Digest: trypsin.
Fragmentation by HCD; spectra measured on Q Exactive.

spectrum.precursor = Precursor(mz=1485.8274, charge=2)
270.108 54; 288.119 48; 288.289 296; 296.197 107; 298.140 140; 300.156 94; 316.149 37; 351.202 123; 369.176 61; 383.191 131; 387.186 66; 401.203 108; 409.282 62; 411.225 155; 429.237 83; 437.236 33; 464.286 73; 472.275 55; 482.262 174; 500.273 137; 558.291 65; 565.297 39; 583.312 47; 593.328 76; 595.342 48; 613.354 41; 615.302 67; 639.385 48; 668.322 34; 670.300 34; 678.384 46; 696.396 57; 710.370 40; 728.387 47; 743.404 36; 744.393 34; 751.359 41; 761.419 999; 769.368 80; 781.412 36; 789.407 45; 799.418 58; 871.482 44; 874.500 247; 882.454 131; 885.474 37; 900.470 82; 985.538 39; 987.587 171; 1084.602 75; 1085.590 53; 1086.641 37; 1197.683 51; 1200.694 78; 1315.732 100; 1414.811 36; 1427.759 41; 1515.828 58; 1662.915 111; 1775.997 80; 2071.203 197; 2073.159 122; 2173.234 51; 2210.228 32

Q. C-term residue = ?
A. Residue: lysine (K).

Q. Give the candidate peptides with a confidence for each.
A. LADTVLDATPVVIFTVDNVLLPAELFGK [99%]

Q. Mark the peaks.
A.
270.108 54 [internal ADT-18]; 288.119 48 [internal ADT]; 288.289 296 [n/a]; 296.197 107 [internal PVV]; 298.140 140 [internal PAE]; 300.156 94 [b3]; 316.149 37 [internal DTV]; 351.202 123 [y3]; 369.176 61 [n/a]; 383.191 131 [b4-18]; 387.186 66 [internal ADTV]; 401.203 108 [b4]; 409.282 62 [internal PVVI]; 411.225 155 [internal LPAE]; 429.237 83 [internal DTVL]; 437.236 33 [n/a]; 464.286 73 [y4]; 472.275 55 [a5]; 482.262 174 [b5-18]; 500.273 137 [b5]; 558.291 65 [internal PAELF]; 565.297 39 [n/a]; 583.312 47 [n/a]; 593.328 76 [y5]; 595.342 48 [b6-18]; 613.354 41 [b6]; 615.302 67 [n/a]; 639.385 48 [n/a]; 668.322 34 [n/a]; 670.300 34 [n/a]; 678.384 46 [n/a]; 696.396 57 [n/a]; 710.370 40 [b7-18]; 728.387 47 [b7]; 743.404 36 [y7-18]; 744.393 34 [y7-17]; 751.359 41 [n/a]; 761.419 999 [y7]; 769.368 80 [n/a]; 781.412 36 [b8-18]; 789.407 45 [n/a]; 799.418 58 [b8]; 871.482 44 [n/a]; 874.500 247 [y8]; 882.454 131 [b9-18]; 885.474 37 [n/a]; 900.470 82 [b9]; 985.538 39 [n/a]; 987.587 171 [y9]; 1084.602 75 [n/a]; 1085.590 53 [n/a]; 1086.641 37 [y10]; 1197.683 51 [n/a]; 1200.694 78 [y11]; 1315.732 100 [y12]; 1414.811 36 [y13]; 1427.759 41 [n/a]; 1515.828 58 [y14]; 1662.915 111 [y15]; 1775.997 80 [y16]; 2071.203 197 [y19]; 2073.159 122 [n/a]; 2173.234 51 [n/a]; 2210.228 32 [b21]